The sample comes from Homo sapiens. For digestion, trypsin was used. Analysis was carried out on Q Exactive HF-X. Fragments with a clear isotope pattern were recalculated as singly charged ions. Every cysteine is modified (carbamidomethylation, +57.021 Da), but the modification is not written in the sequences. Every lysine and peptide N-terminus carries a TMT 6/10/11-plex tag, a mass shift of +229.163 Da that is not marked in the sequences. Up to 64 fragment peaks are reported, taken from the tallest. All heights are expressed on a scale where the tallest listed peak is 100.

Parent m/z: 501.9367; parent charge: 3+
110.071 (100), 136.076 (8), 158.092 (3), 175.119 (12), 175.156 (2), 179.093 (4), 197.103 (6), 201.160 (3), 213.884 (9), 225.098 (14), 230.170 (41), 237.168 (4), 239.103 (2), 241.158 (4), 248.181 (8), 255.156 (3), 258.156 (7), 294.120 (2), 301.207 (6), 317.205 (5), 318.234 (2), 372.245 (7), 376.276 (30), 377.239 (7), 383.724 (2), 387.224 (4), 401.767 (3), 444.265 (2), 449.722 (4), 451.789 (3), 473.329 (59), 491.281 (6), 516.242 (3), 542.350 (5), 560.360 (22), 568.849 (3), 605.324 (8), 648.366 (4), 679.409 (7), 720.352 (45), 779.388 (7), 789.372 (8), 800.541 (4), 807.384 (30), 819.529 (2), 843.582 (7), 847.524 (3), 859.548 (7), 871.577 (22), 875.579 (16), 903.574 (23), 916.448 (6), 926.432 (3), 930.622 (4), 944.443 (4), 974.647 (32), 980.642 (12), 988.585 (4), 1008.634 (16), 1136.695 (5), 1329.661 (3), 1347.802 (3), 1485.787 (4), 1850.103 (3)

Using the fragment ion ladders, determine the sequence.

Given a precursor m/z of 501.9367 and a charge of 3+, the neutral mass equals 1502.788 Da.

In the y series, reading runs from the C-terminus and begins at water plus a proton (19.018):
y1 376.276: +357.258 = K(+229.16)
y2 473.329: +97.053 = P
y3 560.360: +87.031 = S
Step from the last y ion to MH+: 943.44 = a gap, not read here

Series: b; read from: N-terminus; start: a proton (1.007):
b1 377.239: +376.232 = F with the terminal +229.16
b2 491.281: +114.042 = N
b3 605.324: +114.043 = N
b4 720.352: +115.028 = D
b5 807.384: +87.032 = S
b6 944.443: +137.059 = H
Step from the final b ion to the whole peptide (MH+ - H2O): 541.34 = a gap, not read here

The matching peptide is FNNDSHSPK; 1502.788 Da is its calculated mass.

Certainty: near certain
Peak labels: immonium H 110.071; int SH-CO 197.103; int SH 225.098; cleaved tag 230.170; y2++ 237.168; y1 376.276; b1 377.239; y5-H2O++ 383.724; y2 473.329; b2 491.281; b7++ 516.242; y3-H2O 542.350; y3 560.360; b3 605.324; y4-H2O 679.409; b4 720.352; a5 779.388; b5-H2O 789.372; b5 807.384; a6 916.448; b6-H2O 926.432; b6 944.443